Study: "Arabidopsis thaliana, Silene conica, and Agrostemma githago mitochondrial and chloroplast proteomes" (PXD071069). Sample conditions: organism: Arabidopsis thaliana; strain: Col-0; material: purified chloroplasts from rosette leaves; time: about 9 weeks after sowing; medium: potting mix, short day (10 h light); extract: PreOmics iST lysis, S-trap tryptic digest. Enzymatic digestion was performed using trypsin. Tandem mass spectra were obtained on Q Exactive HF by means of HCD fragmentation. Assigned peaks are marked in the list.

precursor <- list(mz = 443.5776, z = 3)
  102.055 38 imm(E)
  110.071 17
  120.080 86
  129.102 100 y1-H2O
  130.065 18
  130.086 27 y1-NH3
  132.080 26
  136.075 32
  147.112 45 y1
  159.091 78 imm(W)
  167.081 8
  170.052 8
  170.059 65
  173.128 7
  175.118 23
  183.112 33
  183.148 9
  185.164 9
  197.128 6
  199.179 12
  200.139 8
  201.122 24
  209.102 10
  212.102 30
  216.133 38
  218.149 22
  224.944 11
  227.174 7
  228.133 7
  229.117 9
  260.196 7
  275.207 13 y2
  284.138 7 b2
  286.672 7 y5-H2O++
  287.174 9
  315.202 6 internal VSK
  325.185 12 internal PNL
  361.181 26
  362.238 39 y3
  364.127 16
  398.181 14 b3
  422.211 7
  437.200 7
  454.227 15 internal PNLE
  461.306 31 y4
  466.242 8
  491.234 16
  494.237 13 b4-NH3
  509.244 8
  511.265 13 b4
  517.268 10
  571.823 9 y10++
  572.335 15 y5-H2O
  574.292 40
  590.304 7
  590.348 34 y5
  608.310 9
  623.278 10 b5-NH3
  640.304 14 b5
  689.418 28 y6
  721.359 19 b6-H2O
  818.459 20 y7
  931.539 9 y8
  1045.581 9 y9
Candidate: WPNLEVEVSKK (0.99)
PTMs: none | Monoisotopic mass: 1327.7136 Da | Error: -2.0 ppm | Intensity explained: 47% | Backbone bonds with an ion: 10 of 10 | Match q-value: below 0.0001 | Neutral mass: 1327.711 Da